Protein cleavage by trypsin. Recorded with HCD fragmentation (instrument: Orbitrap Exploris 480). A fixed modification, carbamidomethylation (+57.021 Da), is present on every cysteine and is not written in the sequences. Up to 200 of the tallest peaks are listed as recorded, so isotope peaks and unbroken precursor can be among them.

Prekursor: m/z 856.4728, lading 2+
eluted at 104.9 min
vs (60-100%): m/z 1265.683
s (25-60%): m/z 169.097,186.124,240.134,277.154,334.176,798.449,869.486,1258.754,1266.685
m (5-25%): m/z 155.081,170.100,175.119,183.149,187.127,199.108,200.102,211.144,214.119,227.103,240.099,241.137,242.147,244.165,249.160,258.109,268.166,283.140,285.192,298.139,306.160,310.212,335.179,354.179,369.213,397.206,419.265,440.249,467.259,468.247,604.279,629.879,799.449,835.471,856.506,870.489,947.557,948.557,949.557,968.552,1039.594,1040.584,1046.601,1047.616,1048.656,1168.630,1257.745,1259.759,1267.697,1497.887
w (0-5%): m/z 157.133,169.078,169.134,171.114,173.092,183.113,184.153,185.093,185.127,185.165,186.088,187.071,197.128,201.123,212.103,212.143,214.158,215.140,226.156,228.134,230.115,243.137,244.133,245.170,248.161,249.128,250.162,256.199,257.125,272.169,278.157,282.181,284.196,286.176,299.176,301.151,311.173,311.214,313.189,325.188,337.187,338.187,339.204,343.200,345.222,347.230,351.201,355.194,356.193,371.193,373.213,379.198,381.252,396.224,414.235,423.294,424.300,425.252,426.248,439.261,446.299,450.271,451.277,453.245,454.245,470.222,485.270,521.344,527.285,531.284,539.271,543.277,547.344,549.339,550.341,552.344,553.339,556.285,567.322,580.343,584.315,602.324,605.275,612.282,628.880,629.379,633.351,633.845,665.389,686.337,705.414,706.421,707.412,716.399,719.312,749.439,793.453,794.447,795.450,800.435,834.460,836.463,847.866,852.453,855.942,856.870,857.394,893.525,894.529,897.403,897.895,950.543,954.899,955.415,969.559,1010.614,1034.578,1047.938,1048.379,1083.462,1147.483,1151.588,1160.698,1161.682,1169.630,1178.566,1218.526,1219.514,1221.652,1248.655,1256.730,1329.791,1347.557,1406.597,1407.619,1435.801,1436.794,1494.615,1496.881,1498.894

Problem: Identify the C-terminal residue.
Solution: Arginine [R].

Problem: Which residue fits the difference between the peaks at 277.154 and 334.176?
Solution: A residue mass of 57.021, that of glycine (G), matches the observed gap of 57.022.

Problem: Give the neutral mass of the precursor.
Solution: 1710.931 Da, calculated as (m/z − 1.00728) × 2.

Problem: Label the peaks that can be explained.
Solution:
  175.119 y(1)
  272.169 y(2)
  373.213 y(3)
  531.284 y(5)
  602.324 y(6)
  798.449 y(8)
  869.486 y(9)
  968.552 y(10)
  1039.594 y(11)
  1168.630 y(12)
  1265.683 y(13)
  633.351 y(13)(2+)
  1435.801 y(15)
  277.154 b(2)
  334.176 b(3)
  426.248 y(4)-H2O
  584.315 y(6)-H2O
  852.453 y(9)-NH3
  950.543 y(10)-H2O
  1151.588 y(12)-NH3
  1248.655 y(13)-NH3
  249.160 a(2)
  212.103 int(ASA-H2O)
  230.115 int(ASA)
  268.166 int(GLP)
  284.196 int(LGL)
  298.139 int(PEA)
  339.204 int(AVAP)
  371.193 int(EAVA)
  381.252 int(LGLP)
  397.206 int(GLPE)
  468.247 int(PEAVA)
  527.285 int(PVASAT)
  250.162 a(2)+i
  278.157 b(2)+i
  335.179 b(3)+i
  799.449 y(8)+i
  870.489 y(9)+i
  969.559 y(10)+i
  1169.630 y(12)+i
  1266.685 y(13)+i
  1267.697 y(13)+2i
  1436.794 y(15)+i

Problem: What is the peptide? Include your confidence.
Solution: YLGLPEAVAPVASATPR, 0.99
Apparently also in the isolation window: NVPAAPIVIESATVVTK/2 at m/z 855.00, with b(2) 214.119, y(2) 248.161, b(3) 311.173, y(3) 347.230, y(4) 446.299, b(5) 453.245, y(5) 547.344, y(7) 705.414, y(8) 834.460, y(10) 1046.601